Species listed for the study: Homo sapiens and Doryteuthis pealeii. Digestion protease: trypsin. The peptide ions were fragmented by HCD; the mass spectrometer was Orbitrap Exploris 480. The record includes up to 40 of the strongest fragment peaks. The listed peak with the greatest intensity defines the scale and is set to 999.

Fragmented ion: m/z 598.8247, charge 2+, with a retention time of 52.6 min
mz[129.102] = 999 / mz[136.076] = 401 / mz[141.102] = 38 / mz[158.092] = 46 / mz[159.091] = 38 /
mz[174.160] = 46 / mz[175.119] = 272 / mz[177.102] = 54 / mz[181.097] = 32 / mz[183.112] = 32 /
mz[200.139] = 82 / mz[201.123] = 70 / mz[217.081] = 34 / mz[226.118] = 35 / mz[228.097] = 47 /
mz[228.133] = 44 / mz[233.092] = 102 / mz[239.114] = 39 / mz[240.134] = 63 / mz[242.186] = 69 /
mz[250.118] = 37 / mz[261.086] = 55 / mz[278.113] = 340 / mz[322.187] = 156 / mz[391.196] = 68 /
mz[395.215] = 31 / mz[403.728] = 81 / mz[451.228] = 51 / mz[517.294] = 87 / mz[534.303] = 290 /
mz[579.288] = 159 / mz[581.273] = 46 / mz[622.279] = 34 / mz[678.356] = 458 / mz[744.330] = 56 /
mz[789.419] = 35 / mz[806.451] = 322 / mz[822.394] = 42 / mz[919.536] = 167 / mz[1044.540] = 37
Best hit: YNLKVQEFR
Match confidence: secure, 99%
Explained intensity: 58%
Bond coverage: 8 of 8
Fragment matches:
m/z 136.076: imm(Y)
m/z 158.092: y1-NH3
m/z 175.119: y1
m/z 200.139: internal-NL-CO
m/z 228.133: internal-NL
m/z 242.186: internal-LK
m/z 250.118: a2
m/z 261.086: b2-NH3
m/z 278.113: b2
m/z 322.187: y2
m/z 391.196: b3
m/z 395.215: y6-NH3^2+
m/z 403.728: y6^2+
m/z 451.228: y3
m/z 517.294: y8^2+
m/z 579.288: y4
m/z 678.356: y5
m/z 789.419: y6-NH3
m/z 806.451: y6
m/z 919.536: y7